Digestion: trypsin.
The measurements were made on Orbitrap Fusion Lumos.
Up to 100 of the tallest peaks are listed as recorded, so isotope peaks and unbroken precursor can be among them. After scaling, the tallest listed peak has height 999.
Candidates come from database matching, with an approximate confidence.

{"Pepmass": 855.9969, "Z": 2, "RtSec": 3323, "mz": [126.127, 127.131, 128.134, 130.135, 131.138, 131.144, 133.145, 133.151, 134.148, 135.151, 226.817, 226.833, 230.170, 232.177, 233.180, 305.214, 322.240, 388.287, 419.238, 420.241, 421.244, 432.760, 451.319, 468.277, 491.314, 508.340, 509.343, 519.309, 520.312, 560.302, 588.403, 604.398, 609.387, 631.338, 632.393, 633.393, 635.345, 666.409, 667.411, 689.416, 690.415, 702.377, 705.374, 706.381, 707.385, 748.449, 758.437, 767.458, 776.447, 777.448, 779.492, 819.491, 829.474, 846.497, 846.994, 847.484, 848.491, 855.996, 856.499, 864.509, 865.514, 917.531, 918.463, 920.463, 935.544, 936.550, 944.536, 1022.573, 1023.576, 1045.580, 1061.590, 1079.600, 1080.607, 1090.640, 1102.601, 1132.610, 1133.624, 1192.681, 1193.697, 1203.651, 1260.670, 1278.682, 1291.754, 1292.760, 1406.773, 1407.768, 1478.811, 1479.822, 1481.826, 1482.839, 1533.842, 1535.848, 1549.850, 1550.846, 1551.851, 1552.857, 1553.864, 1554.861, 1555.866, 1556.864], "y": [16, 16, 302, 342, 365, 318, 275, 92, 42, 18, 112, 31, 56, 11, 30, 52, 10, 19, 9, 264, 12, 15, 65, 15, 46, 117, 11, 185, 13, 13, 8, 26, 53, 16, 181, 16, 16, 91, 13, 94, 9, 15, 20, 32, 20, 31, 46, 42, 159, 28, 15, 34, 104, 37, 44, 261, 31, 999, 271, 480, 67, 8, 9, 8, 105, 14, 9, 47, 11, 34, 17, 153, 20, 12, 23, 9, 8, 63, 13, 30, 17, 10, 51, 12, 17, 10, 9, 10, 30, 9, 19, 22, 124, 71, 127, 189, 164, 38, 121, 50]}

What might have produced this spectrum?
[TMTpro]-DVLGSAPTGTGK[TMTpro] - 0.99

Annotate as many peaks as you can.
p^2 (855.996) | y6 (864.509) | reporter (131.138) | reporter (130.135) | reporter (131.144) | reporter (128.134) | reporter (133.145) | p^2+i (856.499) | b1 (420.241) | b6 (847.484) | b2 (519.309) | b3 (632.393) | b5 (776.447) | y9 (1079.600) | y2 (508.340) | y7 (935.544) | b6-18 (829.474) | b4 (689.416) | reporter (133.151) | y4 (666.409) | y6+i (865.514) | y1 (451.319) | y10 (1192.681) | y3 (609.387) | intact tag (305.214) | y11 (1291.754) | y8 (1022.573) | b5-18 (758.437) | a2 (491.314) | p-18^2 (846.994) | reporter (134.148) | y5 (767.458) | y6-18 (846.497) | a6 (819.491) | b8 (1045.580) | b6+i (848.491) | a5 (748.449) | b10 (1203.651) | b5+i (777.448) | a3 (604.398) | b9 (1102.601) | y9+i (1080.607) | reporter (135.151) | b11 (1260.670) | y9-18 (1061.590) | reporter (127.131) | reporter (126.127) | b3+i (633.393) | y7^2 (468.277) | y6^2 (432.760) | y7+i (936.550) | b2+i (520.312) | y4+i (667.411) | b1+i (421.244) | y11+i (1292.760) | y2+i (509.343) | y8+i (1023.576) | b4+i (690.415) | b7 (944.536) | y7-18 (917.531)

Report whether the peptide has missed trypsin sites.
Missed cleavages: none.

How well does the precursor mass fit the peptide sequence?
theoretical_mz=855.9977; error=-1.0 ppm.

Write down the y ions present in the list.
y1, y2, y3, y4, y5, y6, y7, y8, y9, y10 and y11.

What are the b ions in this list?
b1, b2, b3, b4, b5, b6, b7, b8, b9, b10 and b11.